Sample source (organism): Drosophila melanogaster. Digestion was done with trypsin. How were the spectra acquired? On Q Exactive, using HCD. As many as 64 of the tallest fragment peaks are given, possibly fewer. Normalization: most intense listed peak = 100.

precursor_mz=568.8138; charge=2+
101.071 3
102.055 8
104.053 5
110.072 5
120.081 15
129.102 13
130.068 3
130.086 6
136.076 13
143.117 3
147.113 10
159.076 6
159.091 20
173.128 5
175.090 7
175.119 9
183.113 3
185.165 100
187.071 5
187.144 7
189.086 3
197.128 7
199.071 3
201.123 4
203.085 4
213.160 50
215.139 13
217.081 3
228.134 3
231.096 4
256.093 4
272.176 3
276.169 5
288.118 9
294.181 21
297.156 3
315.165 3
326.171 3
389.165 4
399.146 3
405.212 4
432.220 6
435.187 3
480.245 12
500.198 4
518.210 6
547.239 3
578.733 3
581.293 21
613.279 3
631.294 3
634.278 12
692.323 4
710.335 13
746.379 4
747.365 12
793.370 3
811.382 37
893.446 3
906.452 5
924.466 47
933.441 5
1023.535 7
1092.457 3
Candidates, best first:
- IVITETGEFK (confidence 99%)
Modifications: none
Mass error: +0.5 ppm
Explained intensity: 71%
Cleavages seen: 8 of 9
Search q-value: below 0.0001
Ion assignments: 102.055 [Imm-E], 120.081 [Imm-F], 129.102 [y(1)-H2O], 130.086 [y(1)-NH3], 147.113 [y(1)], 159.076 [int. TG], 185.165 [a(2)], 187.071 [int. GE], 187.144 [int. IT-CO], 197.128 [int. IT-H2O], 213.160 [b(2)], 215.139 [int. IT], 231.096 [int. TE], 276.169 [y(2)-H2O], 288.118 [int. ETG], 294.181 [y(2)], 389.165 [int. TETG], 405.212 [y(3)-H2O], 435.187 [int. TGEF], 480.245 [y(4)], 581.293 [y(5)], 692.323 [y(6)-H2O], 710.335 [y(6)], 793.370 [y(7)-H2O], 811.382 [y(7)], 906.452 [y(8)-H2O], 924.466 [y(8)], 1023.535 [y(9)]